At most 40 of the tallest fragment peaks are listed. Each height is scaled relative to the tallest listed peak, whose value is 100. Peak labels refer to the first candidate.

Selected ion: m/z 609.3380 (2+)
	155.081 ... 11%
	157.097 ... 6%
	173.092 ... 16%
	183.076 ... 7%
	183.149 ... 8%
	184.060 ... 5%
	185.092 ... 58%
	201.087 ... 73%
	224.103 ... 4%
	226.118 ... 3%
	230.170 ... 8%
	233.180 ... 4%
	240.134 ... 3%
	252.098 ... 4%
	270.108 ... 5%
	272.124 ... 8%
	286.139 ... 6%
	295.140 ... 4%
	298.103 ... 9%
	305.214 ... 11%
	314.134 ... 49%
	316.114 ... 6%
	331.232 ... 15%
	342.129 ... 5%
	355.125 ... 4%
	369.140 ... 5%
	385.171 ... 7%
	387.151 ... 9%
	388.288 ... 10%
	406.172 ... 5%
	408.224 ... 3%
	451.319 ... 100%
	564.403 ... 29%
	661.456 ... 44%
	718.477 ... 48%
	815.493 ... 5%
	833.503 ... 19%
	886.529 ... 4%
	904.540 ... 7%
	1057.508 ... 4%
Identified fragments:
ion	m/z
y1	451.319
internal AE	201.087
b2	185.092
b3	314.134
y4	718.477
y3	661.456
y2	564.403
y5	833.503
internal AE-CO	173.092
internal GP	155.081
intact tag	305.214
internal EAD-H2O	298.103
internal AEAD	387.151
internal AEA	272.124
internal AE-H2O	183.076
b4	385.171
y6	904.540
a2	157.097
a3	286.139
internal EAD	316.114
y5-H2O	815.493
internal DGP	270.108
y6-H2O	886.529
Peptide: (+42.01)-AAEADGPLK(+304.21)
Reliability: 99%
Modifications: acetylation on the N-terminus and a TMTpro tag on K9
Formula: C47[13C]7H89N11[15N]2O18
Theoretical neutral mass: 1216.6624 Da
Precursor error: -0.8 ppm
Share of listed intensity explained: 85%
Bond coverage: 7 of 8
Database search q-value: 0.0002
Taxon: Homo sapiens

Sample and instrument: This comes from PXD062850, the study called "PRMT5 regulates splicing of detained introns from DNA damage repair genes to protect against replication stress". The sample is from Homo sapiens. Sample details: material: Merkel cell carcinoma cells. Digest: trypsin. Data were collected with HCD fragmentation on Orbitrap Eclipse.